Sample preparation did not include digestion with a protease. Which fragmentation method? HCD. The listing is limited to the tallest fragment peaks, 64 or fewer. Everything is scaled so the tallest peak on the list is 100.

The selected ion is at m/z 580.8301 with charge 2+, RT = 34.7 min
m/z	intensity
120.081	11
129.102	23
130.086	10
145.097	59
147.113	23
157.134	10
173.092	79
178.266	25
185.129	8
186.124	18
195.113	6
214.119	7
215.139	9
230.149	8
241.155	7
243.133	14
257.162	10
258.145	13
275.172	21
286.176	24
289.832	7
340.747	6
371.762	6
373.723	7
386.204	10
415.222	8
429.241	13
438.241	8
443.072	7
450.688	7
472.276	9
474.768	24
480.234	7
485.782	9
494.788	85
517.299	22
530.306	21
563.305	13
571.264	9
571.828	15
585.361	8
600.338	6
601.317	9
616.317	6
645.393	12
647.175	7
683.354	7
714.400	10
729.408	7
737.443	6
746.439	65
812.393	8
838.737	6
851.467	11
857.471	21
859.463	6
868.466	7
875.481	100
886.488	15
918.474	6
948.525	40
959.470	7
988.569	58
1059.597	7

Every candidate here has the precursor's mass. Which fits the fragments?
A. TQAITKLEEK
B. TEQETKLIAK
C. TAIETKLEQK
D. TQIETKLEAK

C = TAIETKLEQK. Matched fragment ions of the b and y series: 3 for A, 3 for B, 16 for C and 3 for D.

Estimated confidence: very strong, 99%
Fragment ions: 129.102: y1-H2O, 130.086: y1-NH3, 145.097: a2, 147.113: y1, 157.134: internal-AI-CO, 173.092: b2, 185.129: internal-AI, 215.139: internal-IE-CO, 230.149: internal-TK, 243.133: internal-IE, 257.162: y2-H2O, 258.145: y2-NH3, 275.172: y2, 286.176: b3, 373.723: y6++, 386.204: y3-H2O, 415.222: b4, 429.241: y7-H2O++, 438.241: y7++, 472.276: internal-IETK, 485.782: y8-H2O++, 494.788: y8++, 517.299: y4, 530.306: y9++, 571.828: parent-H2O++, 645.393: y5, 729.408: y6-NH3, 746.439: y6, 857.471: y7-H2O, 875.481: y7, 886.488: b8, 988.569: y8, 1059.597: y9